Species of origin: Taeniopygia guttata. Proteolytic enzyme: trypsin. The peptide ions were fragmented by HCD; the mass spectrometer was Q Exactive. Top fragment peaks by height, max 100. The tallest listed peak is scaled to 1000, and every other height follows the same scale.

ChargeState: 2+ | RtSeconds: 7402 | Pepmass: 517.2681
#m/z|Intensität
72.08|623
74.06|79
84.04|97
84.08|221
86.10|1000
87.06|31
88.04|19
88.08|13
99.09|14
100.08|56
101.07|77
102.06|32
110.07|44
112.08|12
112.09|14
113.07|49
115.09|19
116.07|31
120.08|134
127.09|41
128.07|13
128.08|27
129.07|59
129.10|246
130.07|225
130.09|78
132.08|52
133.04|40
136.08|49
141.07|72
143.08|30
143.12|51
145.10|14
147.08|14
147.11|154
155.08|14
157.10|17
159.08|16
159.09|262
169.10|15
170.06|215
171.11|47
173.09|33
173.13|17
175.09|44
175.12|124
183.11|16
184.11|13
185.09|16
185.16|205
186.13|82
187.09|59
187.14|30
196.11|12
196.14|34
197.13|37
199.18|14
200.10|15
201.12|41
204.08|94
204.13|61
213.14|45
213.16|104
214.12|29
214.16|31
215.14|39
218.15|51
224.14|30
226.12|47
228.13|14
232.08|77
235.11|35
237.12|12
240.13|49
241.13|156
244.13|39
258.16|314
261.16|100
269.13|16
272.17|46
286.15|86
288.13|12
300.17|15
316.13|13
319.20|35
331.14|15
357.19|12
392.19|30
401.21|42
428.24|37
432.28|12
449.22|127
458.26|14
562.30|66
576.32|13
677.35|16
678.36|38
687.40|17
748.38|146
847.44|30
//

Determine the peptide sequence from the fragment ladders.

Precursor m/z 517.2681 at 2+ works out to 1032.522 Da neutral mass.

From a start of water plus a proton (19.018), the y ions read from the C-terminal end:
y1 147.11: +128.09 = K
y2 261.16: +114.05 = N
y3 392.19: +131.03 = M
y4 449.22: +57.03 = G
y5 562.30: +113.08 = L/I
y6 748.38: +186.08 = W
y7 847.44: +99.06 = V
From: last y ion; to: whole peptide (MH+); difference: 186.09 = W

matched_peptide = WVWIGMNK; calculated_mass = 1032.522 Da. Telling L from I takes more than these masses.

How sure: 99%
Ion assignments: [(72.08, "immonium V"), (84.08, "immonium K-NH3"), (86.10, "immonium L/I"), (87.06, "immonium N"), (129.10, "y1-H2O"), (130.09, "y1-NH3"), (143.12, "internal-IG-CO"), (147.11, "y1"), (159.09, "immonium W"), (171.11, "internal-IG"), (244.13, "y2-NH3"), (258.16, "a2"), (261.16, "y2"), (272.17, "internal-WI-CO"), (286.15, "b2"), (300.17, "internal-WI"), (357.19, "internal-WIG"), (392.19, "y3"), (449.22, "y4"), (562.30, "y5"), (748.38, "y6"), (847.44, "y7")]